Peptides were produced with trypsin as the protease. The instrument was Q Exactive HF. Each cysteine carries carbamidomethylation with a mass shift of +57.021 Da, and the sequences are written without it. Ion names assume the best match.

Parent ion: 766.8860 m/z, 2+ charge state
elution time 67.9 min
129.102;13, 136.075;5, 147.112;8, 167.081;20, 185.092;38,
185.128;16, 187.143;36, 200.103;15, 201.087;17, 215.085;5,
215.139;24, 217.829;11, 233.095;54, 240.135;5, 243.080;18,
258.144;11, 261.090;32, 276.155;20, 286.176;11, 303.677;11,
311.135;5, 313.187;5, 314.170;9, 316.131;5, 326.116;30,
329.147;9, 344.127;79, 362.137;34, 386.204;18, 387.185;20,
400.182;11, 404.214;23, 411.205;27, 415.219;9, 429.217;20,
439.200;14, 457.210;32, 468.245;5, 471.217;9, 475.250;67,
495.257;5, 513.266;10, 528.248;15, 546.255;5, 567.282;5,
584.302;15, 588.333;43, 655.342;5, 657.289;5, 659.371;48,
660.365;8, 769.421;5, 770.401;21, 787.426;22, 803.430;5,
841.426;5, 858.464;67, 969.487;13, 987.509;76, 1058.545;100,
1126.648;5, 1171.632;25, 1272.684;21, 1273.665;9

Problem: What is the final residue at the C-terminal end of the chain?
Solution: K, lysine.

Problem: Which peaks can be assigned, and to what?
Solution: 147.11 [y(1)], 276.16 [y(2)], 404.21 [y(3)], 475.25 [y(4)], 588.33 [y(5)], 659.37 [y(6)], 787.43 [y(7)], 858.46 [y(8)], 987.51 [y(9)], 1058.55 [y(10)], 1171.63 [y(11)], 1272.68 [y(12)], 261.09 [b(2)], 362.14 [b(3)], 546.26 [b(5)], 129.10 [y(1)-H2O], 258.14 [y(2)-H2O], 386.20 [y(3)-H2O], 387.19 [y(3)-NH3], 769.42 [y(7)-H2O], 770.40 [y(7)-NH3], 243.08 [b(2)-H2O], 344.13 [b(3)-H2O], 457.21 [b(4)-H2O], 528.25 [b(5)-H2O], 657.29 [b(6)-H2O], 233.10 [a(2)], 185.13 [int(LA)], 187.14 [int(TL-CO)], 200.10 [int(AQ)], 201.09 [int(AE)], 215.14 [int(TL)], 286.18 [int(TLA)], 311.14 [int(EAQ-H2O)], 313.19 [int(QAL)], 314.17 [int(LAE)], 329.15 [int(EAQ)], 400.18 [int(AEAQ)], 415.22 [int(TLAE)]

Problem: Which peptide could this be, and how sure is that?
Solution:
1) EMTLAEAQALAQEK (confident, 99%)

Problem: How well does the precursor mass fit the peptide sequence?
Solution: Calculation gives m/z 766.8849, hence an error of +1.5 ppm.

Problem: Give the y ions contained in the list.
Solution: y1, y2, y3, y4, y5, y6, y7, y8, y9, y10, y11 and y12.